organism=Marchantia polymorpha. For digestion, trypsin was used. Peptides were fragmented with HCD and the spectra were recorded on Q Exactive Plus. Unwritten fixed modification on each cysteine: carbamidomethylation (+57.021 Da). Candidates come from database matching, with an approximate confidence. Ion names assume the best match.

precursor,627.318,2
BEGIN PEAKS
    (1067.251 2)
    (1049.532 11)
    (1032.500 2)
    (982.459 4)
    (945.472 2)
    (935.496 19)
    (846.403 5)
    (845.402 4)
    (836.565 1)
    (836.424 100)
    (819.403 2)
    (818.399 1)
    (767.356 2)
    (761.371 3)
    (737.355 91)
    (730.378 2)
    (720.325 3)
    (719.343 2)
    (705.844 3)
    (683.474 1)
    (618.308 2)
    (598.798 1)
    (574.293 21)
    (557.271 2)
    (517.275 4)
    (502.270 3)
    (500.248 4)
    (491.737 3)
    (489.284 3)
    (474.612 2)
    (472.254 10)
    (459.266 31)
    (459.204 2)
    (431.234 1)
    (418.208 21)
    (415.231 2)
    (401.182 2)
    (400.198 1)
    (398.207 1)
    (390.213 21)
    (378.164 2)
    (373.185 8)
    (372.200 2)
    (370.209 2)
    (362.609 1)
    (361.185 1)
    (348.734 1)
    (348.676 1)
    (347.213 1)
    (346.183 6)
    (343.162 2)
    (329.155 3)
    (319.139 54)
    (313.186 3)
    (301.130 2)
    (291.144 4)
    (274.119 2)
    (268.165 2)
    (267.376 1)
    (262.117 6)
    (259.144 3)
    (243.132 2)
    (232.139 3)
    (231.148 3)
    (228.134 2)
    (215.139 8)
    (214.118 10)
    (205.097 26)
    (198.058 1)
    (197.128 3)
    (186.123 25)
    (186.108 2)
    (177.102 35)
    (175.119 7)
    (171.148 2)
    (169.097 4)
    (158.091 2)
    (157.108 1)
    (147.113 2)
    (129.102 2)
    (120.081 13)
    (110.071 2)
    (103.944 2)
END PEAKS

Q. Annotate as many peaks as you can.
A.
175.119	y1
232.139	y2
346.183	y3
459.266	y4
574.293	y5
737.355	y6
836.424	y7
935.496	y8
1049.532	y9
205.097	b2
319.139	b3
418.208	b4
517.275	b5
157.108	y1-H2O
158.091	y1-NH3
329.155	y3-NH3
557.271	y5-NH3
719.343	y6-H2O
720.325	y6-NH3
819.403	y7-NH3
1032.500	y9-NH3
301.130	b3-H2O
400.198	b4-H2O
401.182	b4-NH3
500.248	b5-NH3
177.102	a2
291.144	a3
390.213	a4
489.284	a5
618.308	precursor-H2O++
186.123	internal NV-CO
214.118	internal NV
228.134	internal IN
262.117	internal FN
313.186	internal NVV
343.162	internal DIN
361.185	internal FNV
378.164	internal VYD
120.081	Imm-F

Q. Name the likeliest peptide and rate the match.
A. GFNVVYDINGR
Est. probability: 0.99